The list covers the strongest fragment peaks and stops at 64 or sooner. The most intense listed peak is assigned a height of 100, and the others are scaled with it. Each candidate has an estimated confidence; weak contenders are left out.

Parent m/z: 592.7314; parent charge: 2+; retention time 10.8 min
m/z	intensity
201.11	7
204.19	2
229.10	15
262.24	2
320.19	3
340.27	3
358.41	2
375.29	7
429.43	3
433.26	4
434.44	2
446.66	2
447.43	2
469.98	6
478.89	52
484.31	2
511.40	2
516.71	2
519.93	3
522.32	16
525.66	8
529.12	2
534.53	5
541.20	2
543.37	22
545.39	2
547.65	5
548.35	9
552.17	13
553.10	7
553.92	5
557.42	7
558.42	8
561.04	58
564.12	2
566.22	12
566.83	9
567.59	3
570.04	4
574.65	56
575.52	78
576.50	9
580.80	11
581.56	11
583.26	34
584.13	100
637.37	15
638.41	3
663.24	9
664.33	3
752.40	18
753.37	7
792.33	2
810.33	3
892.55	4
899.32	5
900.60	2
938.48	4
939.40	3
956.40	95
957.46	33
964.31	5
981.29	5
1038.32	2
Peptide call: VEGM[Oxidation]DDM[Oxidation]GNGK [secure, 99%]
Mods: oxidation on M4 and oxidation on M7 | Calculated mass: 1183.4485 Da | Error: -0.2 ppm | Share of listed intensity explained: 53% | Bonds covered: 9 of 10 | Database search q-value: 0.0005 | Protein's organism: Butyrivibrio fibrisolvens | Observed mass: 1183.448 Da | Stretches of unproven order: G8-N9
Peaks accounted for: 204.19 is y2, 375.29 is y4, 522.32 is y5, 637.37 is y6, 752.40 is y7, 899.32 is y8, 956.40 is y9, 478.89 is y9^2, 543.37 is y10^2, 229.10 is b2, 433.26 is b4, 548.35 is b5, 663.24 is b6, 810.33 is b7, 981.29 is b9, 1038.32 is b10, 938.48 is y9-H2O, 792.33 is b7-H2O, 964.31 is b9-NH3, 201.11 is a2, 584.13 is precursor-H2O^2, 638.41 is y6 iso1, 664.33 is b6 iso1, 753.37 is y7 iso1, 957.46 is y9 iso1

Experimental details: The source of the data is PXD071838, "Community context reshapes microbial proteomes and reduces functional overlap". The proteins underwent trypsin digestion. Which fragmentation method? CID. The fragment scans are low resolution (about ±0.5 m/z).